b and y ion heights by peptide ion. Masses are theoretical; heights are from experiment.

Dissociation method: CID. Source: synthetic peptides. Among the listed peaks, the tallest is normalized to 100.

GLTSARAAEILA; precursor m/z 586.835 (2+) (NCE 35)
mz 203.139 intensity 5 (y(2))
mz 316.223 intensity 2 (y(3))
mz 359.193 intensity 3 (b(4))
mz 429.227 intensity 1 (b(9)++)
mz 430.230 intensity 4 (b(5))
mz 445.266 intensity 4 (y(4))
mz 485.769 intensity 47 (b(10)++)
mz 501.783 intensity 6 (y(10)++)
mz 516.303 intensity 2 (y(5))
mz 542.311 intensity 100 (b(11)++)
mz 558.325 intensity 6 (y(11)++)
mz 657.368 intensity 1 (b(7))
mz 728.405 intensity 8 (b(8))
mz 743.441 intensity 3 (y(7))
mz 814.478 intensity 1 (y(8))
mz 857.448 intensity 11 (b(9))
mz 901.510 intensity 1 (y(9))
mz 970.532 intensity 34 (b(10))

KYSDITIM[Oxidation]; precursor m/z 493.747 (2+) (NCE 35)
mz 166.053 intensity 40 (y(1))
mz 247.616 intensity 1 (b(4)++)
mz 279.137 intensity 20 (y(2))
mz 292.166 intensity 3 (b(2))
mz 354.682 intensity 1 (b(6)++)
mz 379.198 intensity 5 (b(3))
mz 380.185 intensity 35 (y(3))
mz 411.224 intensity 10 (b(7)++)
mz 607.309 intensity 42 (b(5))
mz 608.296 intensity 15 (y(5))
mz 695.328 intensity 3 (y(6))
mz 708.356 intensity 19 (b(6))
mz 821.440 intensity 100 (b(7))
mz 858.391 intensity 2 (y(7))

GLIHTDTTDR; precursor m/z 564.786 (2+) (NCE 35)
mz 171.113 intensity 1 (b(2))
mz 175.119 intensity 8 (y(1))
mz 284.197 intensity 4 (b(3))
mz 290.146 intensity 2 (y(2))
mz 391.194 intensity 5 (y(3))
mz 421.256 intensity 30 (b(4))
mz 423.191 intensity 100 (y(7)++)
mz 479.733 intensity 69 (y(8)++)
mz 492.241 intensity 28 (y(4))
mz 522.303 intensity 15 (b(5))
mz 536.275 intensity 5 (y(9)++)
mz 607.268 intensity 27 (y(5))
mz 637.330 intensity 15 (b(6))
mz 708.316 intensity 91 (y(6))
mz 738.378 intensity 2 (b(7))
mz 839.426 intensity 2 (b(8))
mz 845.375 intensity 51 (y(7))
mz 954.453 intensity 15 (b(9))
mz 958.459 intensity 5 (y(8))

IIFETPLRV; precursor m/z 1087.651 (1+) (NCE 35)
mz 374.244 intensity 1 (b(3))
mz 484.324 intensity 11 (y(4))
mz 503.286 intensity 2 (b(4))
mz 585.372 intensity 100 (y(5))
mz 604.334 intensity 4 (b(5))
mz 701.387 intensity 2 (b(6))
mz 714.414 intensity 3 (y(6))
mz 814.471 intensity 2 (b(7))
mz 861.483 intensity 5 (y(7))
mz 970.572 intensity 49 (b(8))
mz 974.567 intensity 4 (y(8))

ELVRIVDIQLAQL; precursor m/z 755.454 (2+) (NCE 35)
mz 243.134 intensity 6 (b(2))
mz 260.160 intensity 12 (y(2))
mz 331.198 intensity 5 (y(3))
mz 444.282 intensity 11 (y(4))
mz 469.787 intensity 4 (b(8)++)
mz 498.303 intensity 2 (b(4))
mz 533.816 intensity 9 (b(9)++)
mz 572.340 intensity 50 (y(5))
mz 584.856 intensity 4 (y(10)++)
mz 590.358 intensity 28 (b(10)++)
mz 611.388 intensity 10 (b(5))
mz 625.877 intensity 45 (b(11)++)
mz 634.390 intensity 10 (y(11)++)
mz 685.424 intensity 9 (y(6))
mz 689.906 intensity 64 (b(12)++)
mz 710.456 intensity 43 (b(6))
mz 800.451 intensity 13 (y(7))
mz 825.483 intensity 13 (b(7))
mz 899.520 intensity 3 (y(8))
mz 938.567 intensity 100 (b(8))
mz 1012.604 intensity 2 (y(9))
mz 1066.625 intensity 43 (b(9))
mz 1168.705 intensity 1 (y(10))
mz 1179.710 intensity 29 (b(10))
mz 1250.747 intensity 46 (b(11))
mz 1267.773 intensity 8 (y(11))

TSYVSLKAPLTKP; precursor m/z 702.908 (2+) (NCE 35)
mz 244.166 intensity 9 (y(2))
mz 313.697 intensity 2 (y(6)++)
mz 345.213 intensity 5 (y(3))
mz 352.150 intensity 26 (b(3))
mz 434.287 intensity 2 (y(8)++)
mz 451.219 intensity 16 (b(4))
mz 474.263 intensity 3 (b(9)++)
mz 477.803 intensity 4 (y(9)++)
mz 527.337 intensity 10 (y(10)++)
mz 530.805 intensity 1 (b(10)++)
mz 538.251 intensity 6 (b(5))
mz 555.350 intensity 37 (y(5))
mz 581.329 intensity 4 (b(11)++)
mz 608.869 intensity 24 (y(11)++)
mz 626.387 intensity 36 (y(6))
mz 645.377 intensity 47 (b(12)++)
mz 651.335 intensity 20 (b(6))
mz 652.385 intensity 12 (y(12)++)
mz 754.482 intensity 27 (y(7))
mz 779.430 intensity 9 (b(7))
mz 850.467 intensity 70 (b(8))
mz 867.566 intensity 14 (y(8))
mz 947.520 intensity 3 (b(9))
mz 954.598 intensity 56 (y(9))
mz 1053.667 intensity 11 (y(10))
mz 1060.604 intensity 59 (b(10))
mz 1161.651 intensity 100 (b(11))
mz 1216.730 intensity 2 (y(11))
mz 1289.746 intensity 26 (b(12))

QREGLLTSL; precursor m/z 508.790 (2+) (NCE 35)
mz 219.134 intensity 76 (y(2))
mz 285.167 intensity 9 (b(2))
mz 320.182 intensity 52 (y(3))
mz 349.203 intensity 3 (b(6)++)
mz 399.727 intensity 18 (b(7)++)
mz 414.210 intensity 3 (b(3))
mz 433.266 intensity 24 (y(4))
mz 443.243 intensity 67 (b(8)++)
mz 471.231 intensity 3 (b(4))
mz 584.315 intensity 39 (b(5))
mz 697.399 intensity 100 (b(6))
mz 732.414 intensity 9 (y(7))
mz 798.447 intensity 100 (b(7))
mz 885.479 intensity 9 (b(8))

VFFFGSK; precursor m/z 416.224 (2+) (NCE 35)
mz 219.621 intensity 45 (y(4)++)
mz 247.144 intensity 32 (b(2))
mz 291.166 intensity 3 (y(3))
mz 366.689 intensity 2 (y(6)++)
mz 394.213 intensity 3 (b(3))
mz 438.235 intensity 7 (y(4))
mz 585.303 intensity 100 (y(5))
mz 732.372 intensity 12 (y(6))

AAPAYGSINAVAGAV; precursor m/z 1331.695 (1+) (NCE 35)
mz 531.256 intensity 1 (b(6))
mz 601.330 intensity 2 (y(7))
mz 618.288 intensity 1 (b(7))
mz 714.414 intensity 2 (y(8))
mz 731.372 intensity 5 (b(8))
mz 845.415 intensity 8 (b(9))
mz 858.468 intensity 3 (y(10))
mz 916.452 intensity 18 (b(10))
mz 1015.521 intensity 60 (b(11))
mz 1021.531 intensity 7 (y(11))
mz 1086.558 intensity 42 (b(12))
mz 1143.579 intensity 27 (b(13))
mz 1189.621 intensity 73 (y(13))
mz 1214.616 intensity 100 (b(14))

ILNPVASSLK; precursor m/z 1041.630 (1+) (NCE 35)
mz 341.218 intensity 4 (b(3))
mz 347.229 intensity 4 (y(3))
mz 434.261 intensity 25 (y(4))
mz 438.271 intensity 2 (b(4))
mz 505.298 intensity 42 (y(5))
mz 537.340 intensity 18 (b(5))
mz 604.366 intensity 2 (y(6))
mz 608.377 intensity 17 (b(6))
mz 695.409 intensity 12 (b(7))
mz 701.419 intensity 100 (y(7))
mz 782.441 intensity 20 (b(8))
mz 815.462 intensity 47 (y(8))
mz 895.525 intensity 17 (b(9))
mz 928.546 intensity 6 (y(9))

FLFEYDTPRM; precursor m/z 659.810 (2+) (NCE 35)
mz 261.160 intensity 37 (b(2))
mz 306.159 intensity 2 (y(2))
mz 403.212 intensity 50 (y(3))
mz 408.228 intensity 17 (b(3))
mz 504.260 intensity 44 (y(4))
mz 529.734 intensity 55 (y(8)++)
mz 537.271 intensity 27 (b(4))
mz 585.285 intensity 18 (b(9)++)
mz 586.276 intensity 6 (y(9)++)
mz 619.287 intensity 62 (y(5))
mz 700.334 intensity 17 (b(5))
mz 782.350 intensity 89 (y(6))
mz 815.361 intensity 21 (b(6))
mz 911.393 intensity 52 (y(7))
mz 916.409 intensity 22 (b(7))
mz 1013.461 intensity 1 (b(8))
mz 1058.461 intensity 100 (y(8))
mz 1169.563 intensity 2 (b(9))
mz 1171.545 intensity 2 (y(9))

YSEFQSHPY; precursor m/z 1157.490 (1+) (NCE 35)
mz 380.145 intensity 4 (b(3))
mz 416.193 intensity 3 (y(3))
mz 503.225 intensity 3 (y(4))
mz 527.214 intensity 2 (b(4))
mz 631.283 intensity 2 (y(5))
mz 655.272 intensity 4 (b(5))
mz 742.304 intensity 4 (b(6))
mz 778.352 intensity 9 (y(6))
mz 879.363 intensity 100 (b(7))
mz 907.394 intensity 2 (y(7))
mz 976.416 intensity 6 (b(8))
mz 994.427 intensity 4 (y(8))